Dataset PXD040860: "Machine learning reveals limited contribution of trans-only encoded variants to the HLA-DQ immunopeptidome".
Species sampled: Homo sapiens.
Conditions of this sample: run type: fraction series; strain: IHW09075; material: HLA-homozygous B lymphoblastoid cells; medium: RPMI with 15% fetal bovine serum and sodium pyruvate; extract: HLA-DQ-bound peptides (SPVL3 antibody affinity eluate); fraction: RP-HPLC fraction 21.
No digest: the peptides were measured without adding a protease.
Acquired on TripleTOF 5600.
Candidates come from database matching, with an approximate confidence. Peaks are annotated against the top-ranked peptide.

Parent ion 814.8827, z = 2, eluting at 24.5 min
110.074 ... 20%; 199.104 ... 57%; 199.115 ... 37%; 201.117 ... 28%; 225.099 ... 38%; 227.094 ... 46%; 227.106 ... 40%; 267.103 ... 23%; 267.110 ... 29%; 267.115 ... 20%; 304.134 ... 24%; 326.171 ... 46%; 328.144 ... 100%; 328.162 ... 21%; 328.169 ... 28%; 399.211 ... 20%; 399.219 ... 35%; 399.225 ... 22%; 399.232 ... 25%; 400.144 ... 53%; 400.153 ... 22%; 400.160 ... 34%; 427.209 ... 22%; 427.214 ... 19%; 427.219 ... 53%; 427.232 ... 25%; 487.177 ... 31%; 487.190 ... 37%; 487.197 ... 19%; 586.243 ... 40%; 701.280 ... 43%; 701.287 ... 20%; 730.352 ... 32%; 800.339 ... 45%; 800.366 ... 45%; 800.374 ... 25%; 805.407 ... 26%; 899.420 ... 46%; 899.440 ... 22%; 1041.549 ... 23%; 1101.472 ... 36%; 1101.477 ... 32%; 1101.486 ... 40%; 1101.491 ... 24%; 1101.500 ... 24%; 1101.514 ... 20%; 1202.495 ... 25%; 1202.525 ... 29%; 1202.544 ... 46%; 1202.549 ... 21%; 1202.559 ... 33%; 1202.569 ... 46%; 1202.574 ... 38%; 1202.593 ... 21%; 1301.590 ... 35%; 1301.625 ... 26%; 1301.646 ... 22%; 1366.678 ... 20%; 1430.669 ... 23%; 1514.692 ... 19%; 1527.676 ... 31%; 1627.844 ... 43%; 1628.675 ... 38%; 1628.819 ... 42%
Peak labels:
- 110.074: immonium H
- 199.104: b_2
- 304.134: internal-VTC
- 326.171: internal-PEV
- 328.144: b_3
- 399.225: a_4
- 400.144: y_3
- 427.219: b_4
- 487.177: y_4
- 586.243: y_5
- 701.280: y_6
- 730.352: b_7
- 800.339: y_7
- 899.420: y_8
- 1101.486: y_10
- 1202.544: y_11
- 1301.590: y_12
- 1366.678: b_13
- 1430.669: y_13
- 1527.676: y_14
Proposed peptides:
1) TPEVTCVVVDVSHED (secure)
Formula: C68H109N17O27S | Calculated monoisotopic mass: 1627.7400 Da | Matched intensity: 39% | Cleavages seen: 12 of 14 | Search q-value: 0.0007 | Order not shown by the fragments: C6-V7, E14-D15